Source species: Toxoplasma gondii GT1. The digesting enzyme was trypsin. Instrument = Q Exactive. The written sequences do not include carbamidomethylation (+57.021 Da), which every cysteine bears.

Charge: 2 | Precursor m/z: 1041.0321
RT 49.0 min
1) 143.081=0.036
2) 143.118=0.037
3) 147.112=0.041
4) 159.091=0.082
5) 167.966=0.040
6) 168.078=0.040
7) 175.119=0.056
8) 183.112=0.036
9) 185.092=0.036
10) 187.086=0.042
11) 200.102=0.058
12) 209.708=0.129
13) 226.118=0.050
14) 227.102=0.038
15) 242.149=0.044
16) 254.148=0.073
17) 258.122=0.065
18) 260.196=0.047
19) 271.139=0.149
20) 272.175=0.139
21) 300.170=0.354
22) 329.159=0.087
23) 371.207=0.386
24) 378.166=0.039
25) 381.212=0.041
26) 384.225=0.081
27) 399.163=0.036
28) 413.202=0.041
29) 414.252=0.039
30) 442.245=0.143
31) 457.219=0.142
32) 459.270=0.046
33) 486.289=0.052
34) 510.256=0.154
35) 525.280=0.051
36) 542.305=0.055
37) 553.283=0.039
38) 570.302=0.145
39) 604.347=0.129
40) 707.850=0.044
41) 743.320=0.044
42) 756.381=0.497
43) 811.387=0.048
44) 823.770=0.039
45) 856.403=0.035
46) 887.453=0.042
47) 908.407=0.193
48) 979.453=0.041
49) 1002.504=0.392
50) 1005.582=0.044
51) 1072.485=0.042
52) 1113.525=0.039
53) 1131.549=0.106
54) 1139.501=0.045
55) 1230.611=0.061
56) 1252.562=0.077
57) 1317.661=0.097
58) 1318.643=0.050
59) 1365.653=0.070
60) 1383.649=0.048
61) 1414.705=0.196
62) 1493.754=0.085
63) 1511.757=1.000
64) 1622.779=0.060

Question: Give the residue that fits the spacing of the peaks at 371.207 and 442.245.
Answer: They sit 71.038 apart, and that matches alanine (A) (residue mass 71.037).

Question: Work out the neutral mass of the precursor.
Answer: Applying (m/z − 1.00728) × 2 yields 2080.050 Da.

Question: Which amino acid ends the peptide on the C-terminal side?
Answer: Lysine, i.e. K.

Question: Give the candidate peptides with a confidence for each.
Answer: {"IWAAQPPSVEPWDACILK": 0.99}

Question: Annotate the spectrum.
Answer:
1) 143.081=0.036 int AA
2) 143.118=0.037 ?
3) 147.112=0.041 y1
4) 159.091=0.082 imm(W)
5) 167.966=0.040 ?
6) 168.078=0.040 ?
7) 175.119=0.056 ?
8) 183.112=0.036 ?
9) 185.092=0.036 int PS
10) 187.086=0.042 ?
11) 200.102=0.058 int AQ
12) 209.708=0.129 ?
13) 226.118=0.050 int QP
14) 227.102=0.038 int EP
15) 242.149=0.044 ?
16) 254.148=0.073 ?
17) 258.122=0.065 int WA
18) 260.196=0.047 y2
19) 271.139=0.149 int AAQ
20) 272.175=0.139 a2
21) 300.170=0.354 b2
22) 329.159=0.087 int WAA
23) 371.207=0.386 b3
24) 378.166=0.039 ?
25) 381.212=0.041 int PPSV
26) 384.225=0.081 ?
27) 399.163=0.036 int PWD
28) 413.202=0.041 int PSVE
29) 414.252=0.039 a4
30) 442.245=0.143 b4
31) 457.219=0.142 int WAAQ
32) 459.270=0.046 ?
33) 486.289=0.052 ?
34) 510.256=0.154 int PPSVE
35) 525.280=0.051 ?
36) 542.305=0.055 a5
37) 553.283=0.039 ?
38) 570.302=0.145 b5
39) 604.347=0.129 y5
40) 707.850=0.044 y12(2+)
41) 743.320=0.044 int PWDACI
42) 756.381=0.497 y13(2+)
43) 811.387=0.048 ?
44) 823.770=0.039 ?
45) 856.403=0.035 ?
46) 887.453=0.042 y7-H2O
47) 908.407=0.193 ?
48) 979.453=0.041 ?
49) 1002.504=0.392 y8
50) 1005.582=0.044 ?
51) 1072.485=0.042 ?
52) 1113.525=0.039 y9-H2O
53) 1131.549=0.106 y9
54) 1139.501=0.045 ?
55) 1230.611=0.061 y10
56) 1252.562=0.077 ?
57) 1317.661=0.097 y11
58) 1318.643=0.050 ?
59) 1365.653=0.070 ?
60) 1383.649=0.048 ?
61) 1414.705=0.196 y12
62) 1493.754=0.085 y13-H2O
63) 1511.757=1.000 y13
64) 1622.779=0.060 y14-NH3

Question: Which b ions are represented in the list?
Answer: b2, b3, b4 and b5.

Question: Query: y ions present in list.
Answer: y1, y2, y5, y8, y9, y10, y11, y12 and y13.

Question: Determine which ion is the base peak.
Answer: m/z 1511.757 represents y13, namely the last 13 residues (PPSVEPWDACILK), charge 1+.

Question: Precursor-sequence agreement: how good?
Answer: The error is +2.1 ppm, given a calculated m/z of 1041.0299.